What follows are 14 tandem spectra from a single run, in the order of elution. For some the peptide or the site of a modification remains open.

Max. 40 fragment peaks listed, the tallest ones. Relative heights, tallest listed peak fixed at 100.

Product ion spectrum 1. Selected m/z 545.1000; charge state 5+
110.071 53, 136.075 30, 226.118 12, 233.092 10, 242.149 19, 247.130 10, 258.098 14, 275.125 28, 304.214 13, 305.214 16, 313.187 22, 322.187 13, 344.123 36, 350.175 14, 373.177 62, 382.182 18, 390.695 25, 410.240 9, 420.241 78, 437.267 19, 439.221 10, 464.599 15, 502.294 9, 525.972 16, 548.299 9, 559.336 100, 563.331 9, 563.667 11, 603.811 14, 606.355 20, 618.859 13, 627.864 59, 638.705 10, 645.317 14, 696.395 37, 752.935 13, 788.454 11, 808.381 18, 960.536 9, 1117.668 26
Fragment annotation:
110.071	H immonium
136.075	Y immonium
226.118	int. PGA
242.149	int. GAI
247.130	int. HH-28
275.125	int. HH
304.214	y2(2+)
305.214	cleaved tag
313.187	int. GAIA
322.187	int. AIH
410.240	int. PGAIA
420.241	b1
464.599	y9(3+)
502.294	y10(3+)
525.972	y11(3+)
548.299	b2
559.336	y7(2+)
563.667	y12(3+)
606.355	y14(3+)
618.859	y8-18(2+)
627.864	y8(2+)
638.705	y15(3+)
645.317	b3
696.395	y9(2+)
752.935	y10(2+)
788.454	y11(2+)
808.381	b4
1117.668	y7
Putative peptide: [TMTpro]-DQN[Ammonia-loss]YPGAIAIHHPNVAEK[TMTpro]R
Est. probability: 75%

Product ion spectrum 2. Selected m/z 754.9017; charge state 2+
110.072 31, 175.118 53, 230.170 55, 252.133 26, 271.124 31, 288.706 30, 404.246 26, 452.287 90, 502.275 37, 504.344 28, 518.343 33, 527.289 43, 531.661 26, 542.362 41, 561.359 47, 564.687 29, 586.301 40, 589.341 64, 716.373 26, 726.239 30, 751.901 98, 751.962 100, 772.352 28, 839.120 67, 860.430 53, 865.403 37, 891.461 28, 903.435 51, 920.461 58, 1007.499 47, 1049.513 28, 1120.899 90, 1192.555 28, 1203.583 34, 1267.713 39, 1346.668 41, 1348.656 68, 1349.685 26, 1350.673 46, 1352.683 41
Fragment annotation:
110.072	H immonium
175.118	y1
452.287	b1
589.341	b2
Putative peptide: [TMTpro]-FHPGLGYEQR picked at isotope +1
Est. probability: 40%

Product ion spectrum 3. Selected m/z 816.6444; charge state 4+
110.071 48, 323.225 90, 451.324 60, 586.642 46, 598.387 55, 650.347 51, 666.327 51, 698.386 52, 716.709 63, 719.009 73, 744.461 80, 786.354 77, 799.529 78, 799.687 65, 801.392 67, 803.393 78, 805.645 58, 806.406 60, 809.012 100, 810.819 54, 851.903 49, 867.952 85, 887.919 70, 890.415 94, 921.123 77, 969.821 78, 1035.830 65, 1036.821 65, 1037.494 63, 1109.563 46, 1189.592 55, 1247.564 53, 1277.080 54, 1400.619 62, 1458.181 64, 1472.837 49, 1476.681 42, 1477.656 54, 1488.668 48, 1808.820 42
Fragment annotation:
451.324	y1
803.393	b4
887.919	b12(2+)
1037.494	b14-17(2+)
1277.080	b18(2+)
1488.668	y9
Putative peptide: [TMTpro]-DGYYMRPC[Carbamidomethyl]VLTNC[Carbamidomethyl]RDDMTC[Carbamidomethyl]VK[TMTpro] picked at isotope +1
Est. probability: 35%

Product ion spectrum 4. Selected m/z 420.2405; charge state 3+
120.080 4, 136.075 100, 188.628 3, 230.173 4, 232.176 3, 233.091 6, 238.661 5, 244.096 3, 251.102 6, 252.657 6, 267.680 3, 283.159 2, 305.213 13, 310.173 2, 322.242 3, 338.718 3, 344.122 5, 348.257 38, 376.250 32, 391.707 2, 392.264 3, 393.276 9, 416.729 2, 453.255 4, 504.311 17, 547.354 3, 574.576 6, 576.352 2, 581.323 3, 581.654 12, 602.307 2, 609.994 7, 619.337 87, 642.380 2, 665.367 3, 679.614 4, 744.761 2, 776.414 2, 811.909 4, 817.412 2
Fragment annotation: nothing assigned
Putative peptide: no reliable match

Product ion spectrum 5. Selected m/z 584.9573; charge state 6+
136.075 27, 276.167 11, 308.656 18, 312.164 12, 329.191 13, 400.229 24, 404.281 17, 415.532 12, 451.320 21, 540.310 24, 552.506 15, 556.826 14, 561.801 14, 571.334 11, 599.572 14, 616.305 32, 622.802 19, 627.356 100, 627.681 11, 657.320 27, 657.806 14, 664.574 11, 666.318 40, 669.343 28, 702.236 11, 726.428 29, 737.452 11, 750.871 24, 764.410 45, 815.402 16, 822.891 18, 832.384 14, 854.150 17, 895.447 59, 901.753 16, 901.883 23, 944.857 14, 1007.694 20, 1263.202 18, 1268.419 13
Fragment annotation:
136.075	Y immonium
276.167	y2
308.656	y5(2+)
415.532	b7(3+)
616.305	y5
622.802	b7(2+)
657.320	b8-18(2+)
657.806	b8-17(2+)
666.318	b8(2+)
669.343	y8(2+)
750.871	y9(2+)
815.402	y10(2+)
822.891	b11-18(2+)
Putative peptide: [TMTpro]-RDHC[Carbamidomethyl]QWGSPFSVIEYEC[Carbamidomethyl]K[TMTpro]PNETR picked at isotope +1
Est. probability: 85%
Mods: a TMTpro tag on the N-terminus, carbamidomethylation on C4, carbamidomethylation on C17 and a TMTpro tag on K18; Monoisotopic mass: 3502.7007 Da; Organism: Homo sapiens

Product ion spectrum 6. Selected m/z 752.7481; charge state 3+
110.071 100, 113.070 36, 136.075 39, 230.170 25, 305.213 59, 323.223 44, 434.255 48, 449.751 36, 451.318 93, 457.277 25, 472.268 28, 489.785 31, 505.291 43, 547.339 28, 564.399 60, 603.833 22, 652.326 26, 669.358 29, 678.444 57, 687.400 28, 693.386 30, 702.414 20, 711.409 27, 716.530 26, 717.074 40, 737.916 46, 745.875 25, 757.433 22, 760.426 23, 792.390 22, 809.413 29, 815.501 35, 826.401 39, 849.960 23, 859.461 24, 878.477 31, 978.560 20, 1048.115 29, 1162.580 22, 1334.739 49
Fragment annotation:
110.071	H immonium
136.075	Y immonium
305.213	cleaved tag
434.255	b1
451.318	y1
489.785	y5(2+)
505.291	b2
564.399	y2
603.833	y7(2+)
652.326	b3
678.444	y3
792.390	b4-17
809.413	b4
815.501	y4
978.560	y5
1162.580	b8-17
1334.739	y9
Putative peptide: [TMTpro]-EAM[Oxidation]R[Deamidated]IGAEVYHNLK[TMTpro]
Est. probability: 90%
Mods: a TMTpro tag on the N-terminus, oxidation on M3, citrullination on R4 and a TMTpro tag on K14; Monoisotopic mass: 2255.2229 Da; Precursor mass error: -0.2 ppm; Organism: Homo sapiens

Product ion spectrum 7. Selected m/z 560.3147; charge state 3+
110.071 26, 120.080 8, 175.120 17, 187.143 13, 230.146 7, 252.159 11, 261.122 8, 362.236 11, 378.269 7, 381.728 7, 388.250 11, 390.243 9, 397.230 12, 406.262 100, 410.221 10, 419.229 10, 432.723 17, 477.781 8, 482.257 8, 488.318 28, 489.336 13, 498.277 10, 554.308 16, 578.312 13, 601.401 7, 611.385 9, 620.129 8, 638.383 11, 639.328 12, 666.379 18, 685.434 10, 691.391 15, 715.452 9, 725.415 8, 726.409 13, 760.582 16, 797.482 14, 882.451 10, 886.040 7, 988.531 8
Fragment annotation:
175.120	y1
261.122	int. PY
378.269	a1
390.243	y7-18(2+)
406.262	b1
488.318	y4
498.277	y9-18(2+)
554.308	precursor-18(3+)
601.401	y5
638.383	a3
666.379	b3
797.482	y7
882.451	b5
Putative peptide: [TMTpro]-TPYTDVN[Ammonia-loss]IVTIR
Est. probability: 65%

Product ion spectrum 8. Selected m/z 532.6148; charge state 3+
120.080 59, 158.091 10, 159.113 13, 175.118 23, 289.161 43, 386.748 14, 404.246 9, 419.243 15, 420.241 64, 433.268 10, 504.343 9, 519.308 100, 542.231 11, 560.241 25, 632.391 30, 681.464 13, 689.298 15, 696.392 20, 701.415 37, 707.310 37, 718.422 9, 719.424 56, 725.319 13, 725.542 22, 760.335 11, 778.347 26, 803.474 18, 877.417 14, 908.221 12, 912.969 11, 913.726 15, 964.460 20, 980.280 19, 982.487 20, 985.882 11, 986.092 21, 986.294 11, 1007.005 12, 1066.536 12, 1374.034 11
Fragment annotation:
120.080	F immonium
158.091	y1-17
175.118	y1
289.161	y2
420.241	b1
519.308	b2
542.231	y5-18
560.241	y5
632.391	b3
689.298	y6-18
701.415	b4-18
707.310	y6
719.424	b4
760.335	y7-18
778.347	y7
877.417	y8
Putative peptide: [TMTpro]-DVLSVAFSSD[Dehydrated]NR
Est. probability: 30%
Not ruled out: [TMTpro]-DVLSVAFS[Dehydrated]SDNR (30%); [TMTpro]-DVLSVAFSS[Dehydrated]DNR (30%)
Organism: Homo sapiens

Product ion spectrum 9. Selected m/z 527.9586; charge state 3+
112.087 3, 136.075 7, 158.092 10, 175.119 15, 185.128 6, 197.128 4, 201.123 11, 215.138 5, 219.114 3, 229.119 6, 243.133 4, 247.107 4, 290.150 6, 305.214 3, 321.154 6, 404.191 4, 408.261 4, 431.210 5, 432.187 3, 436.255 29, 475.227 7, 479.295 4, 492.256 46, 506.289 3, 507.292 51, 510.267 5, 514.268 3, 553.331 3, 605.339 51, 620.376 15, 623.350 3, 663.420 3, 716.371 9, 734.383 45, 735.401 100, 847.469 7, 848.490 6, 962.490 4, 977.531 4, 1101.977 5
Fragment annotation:
112.087	R-17 immonium
136.075	Y immonium
158.092	y1-17
175.119	y1
185.128	int. AL
201.123	int. LD-28
215.138	int. IE-28
219.114	int. T[Dehydrated]Y-28
229.119	int. LD
243.133	int. IE
247.107	int. T[Dehydrated]Y
305.214	cleaved tag
321.154	y2-17
404.191	y3-17
408.261	a1
436.255	b1
475.227	y4-17
479.295	a2
492.256	y4
507.292	b2
605.339	y5
620.376	b3
716.371	y6-18
734.383	y6
735.401	b4
847.469	y7
848.490	b5
962.490	y8
977.531	b6
Putative peptide: [TMTpro]-MALDIEIAT[Dehydrated]YR
Est. probability: 90%
Mods: a TMTpro tag on the N-terminus and dehydration on T9; Monoisotopic mass: 1580.8557 Da; Precursor mass error: -1.1 ppm

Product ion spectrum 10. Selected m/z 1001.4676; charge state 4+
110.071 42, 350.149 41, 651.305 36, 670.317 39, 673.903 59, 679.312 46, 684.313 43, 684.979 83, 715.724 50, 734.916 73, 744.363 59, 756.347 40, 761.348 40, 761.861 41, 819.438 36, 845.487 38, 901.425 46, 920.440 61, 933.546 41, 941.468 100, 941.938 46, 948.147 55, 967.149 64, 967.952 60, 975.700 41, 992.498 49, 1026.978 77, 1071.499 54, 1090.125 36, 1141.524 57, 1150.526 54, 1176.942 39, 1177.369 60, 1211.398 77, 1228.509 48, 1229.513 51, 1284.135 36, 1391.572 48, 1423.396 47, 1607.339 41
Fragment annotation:
110.071	H immonium
761.861	b10(2+)
941.938	b14(2+)
1071.499	b17(2+)
1141.524	b19-18(2+)
1150.526	b19(2+)
1228.509	y9
1229.513	y9 isotope
1391.572	y10
Putative peptide: [TMTpro]-MYFLTAHHC[Carbamidomethyl]GMGTASTAASIVVYWNYQNSTC[Carbamidomethyl]R picked at isotope +1
Est. probability: 60%

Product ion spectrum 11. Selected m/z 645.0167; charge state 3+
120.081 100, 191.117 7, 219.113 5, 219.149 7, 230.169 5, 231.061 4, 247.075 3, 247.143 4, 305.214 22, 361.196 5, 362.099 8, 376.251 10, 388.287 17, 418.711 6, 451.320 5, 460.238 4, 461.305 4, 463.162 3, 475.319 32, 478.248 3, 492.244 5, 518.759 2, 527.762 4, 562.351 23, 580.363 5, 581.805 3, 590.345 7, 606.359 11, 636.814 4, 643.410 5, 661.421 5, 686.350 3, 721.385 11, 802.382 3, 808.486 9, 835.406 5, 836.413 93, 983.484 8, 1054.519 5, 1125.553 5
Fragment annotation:
120.081	F immonium
191.117	int. FA-28
219.113	int. FA
219.149	int. FV-28
231.061	int. DD
247.075	int. MD
247.143	int. FV
305.214	cleaved tag
362.099	int. MDD
376.251	b1
451.320	y1
475.319	b2
562.351	y2
606.359	b3
643.410	y3-18
661.421	y3
721.385	b4
808.486	y4
836.413	b5
983.484	b6
1054.519	b7
1125.553	b8
Putative peptide: [TMTpro]-AVMDDFAAFVE[Dehydrated]K[TMTpro]
Est. probability: 85%
Mods: a TMTpro tag on the N-terminus, dehydration on E11 and a TMTpro tag on K12; Monoisotopic mass: 1932.0312 Da; Precursor mass error: -1.5 ppm; Organism: Homo sapiens

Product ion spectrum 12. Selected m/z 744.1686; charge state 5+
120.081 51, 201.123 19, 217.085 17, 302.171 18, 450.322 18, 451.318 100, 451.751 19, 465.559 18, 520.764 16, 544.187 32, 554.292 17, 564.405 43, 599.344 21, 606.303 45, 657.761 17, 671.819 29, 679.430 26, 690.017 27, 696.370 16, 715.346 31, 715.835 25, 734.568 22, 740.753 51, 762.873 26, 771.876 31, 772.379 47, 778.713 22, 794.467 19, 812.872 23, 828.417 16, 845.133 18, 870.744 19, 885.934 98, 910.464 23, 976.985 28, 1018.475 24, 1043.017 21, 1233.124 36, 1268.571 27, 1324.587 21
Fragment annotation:
120.081	F immonium
201.123	int. SI
451.318	y1
544.187	int. PDTDD
554.292	y7(2+)
564.405	y2
606.303	b8(2+)
671.819	b9(2+)
679.430	y3
715.346	b10(2+)
762.873	b11-18(2+)
771.876	b11(2+)
772.379	b11(2+) isotope
794.467	y4
828.417	b12(2+)
885.934	b13(2+)
976.985	b15-18(2+)
1043.017	b16-17(2+)
Putative peptide: [TMTpro]-YRGDQDATMSILDISMMTGFAPDTDDLK[TMTpro] picked at isotope +1
Est. probability: 90%
Mods: a TMTpro tag on the N-terminus and a TMTpro tag on K28; Monoisotopic mass: 3714.8076 Da; Organism: Homo sapiens

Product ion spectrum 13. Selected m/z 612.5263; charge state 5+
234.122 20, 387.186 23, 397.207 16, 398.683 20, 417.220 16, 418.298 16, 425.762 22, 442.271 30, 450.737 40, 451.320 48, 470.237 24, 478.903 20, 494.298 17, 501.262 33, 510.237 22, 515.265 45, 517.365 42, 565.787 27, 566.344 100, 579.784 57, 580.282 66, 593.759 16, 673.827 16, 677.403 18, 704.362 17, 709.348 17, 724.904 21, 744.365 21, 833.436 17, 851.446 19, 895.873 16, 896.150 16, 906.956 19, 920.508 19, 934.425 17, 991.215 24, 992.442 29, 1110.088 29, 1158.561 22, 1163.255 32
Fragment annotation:
442.271	b1
450.737	b5(2+)
451.320	y1
510.237	int. FTNF
515.265	b6(2+)
566.344	y2
579.784	b7(2+)
580.282	b7(2+) isotope
1158.561	b7
Putative peptide: [TMTpro]-HELTDEELQSLFTNFANVVDK[TMTpro] picked at isotope +1
Est. probability: 90%
Mods: a TMTpro tag on the N-terminus and a TMTpro tag on K21; Monoisotopic mass: 3056.5952 Da; Organism: Homo sapiens

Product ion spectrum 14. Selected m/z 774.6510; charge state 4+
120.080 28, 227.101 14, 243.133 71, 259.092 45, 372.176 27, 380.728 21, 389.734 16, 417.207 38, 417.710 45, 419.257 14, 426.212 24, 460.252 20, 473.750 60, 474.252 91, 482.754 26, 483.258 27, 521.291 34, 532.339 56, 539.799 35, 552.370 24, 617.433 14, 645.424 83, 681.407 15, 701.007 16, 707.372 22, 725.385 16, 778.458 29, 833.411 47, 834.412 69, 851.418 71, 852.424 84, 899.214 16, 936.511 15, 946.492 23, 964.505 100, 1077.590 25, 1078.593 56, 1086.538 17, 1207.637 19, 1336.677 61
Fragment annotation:
120.080	F immonium
380.728	y4-18(2+)
389.734	y4(2+)
419.257	b1
532.339	b2
552.370	y2
617.433	a3
645.424	b3
681.407	y3
725.385	y10-18(2+)
778.458	y4
Putative peptide: [TMTpro]-NLIPFDQMTIEDLNEAFPETK[TMTpro] and a sodium ion in place of a proton (+21.982 Da), position not fixed by the fragments
Est. probability: 40%

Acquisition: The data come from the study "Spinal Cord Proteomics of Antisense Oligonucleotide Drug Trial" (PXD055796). The sample originates from Homo sapiens. Protease: trypsin. Spectra were recorded on Orbitrap Astral using HCD fragmentation.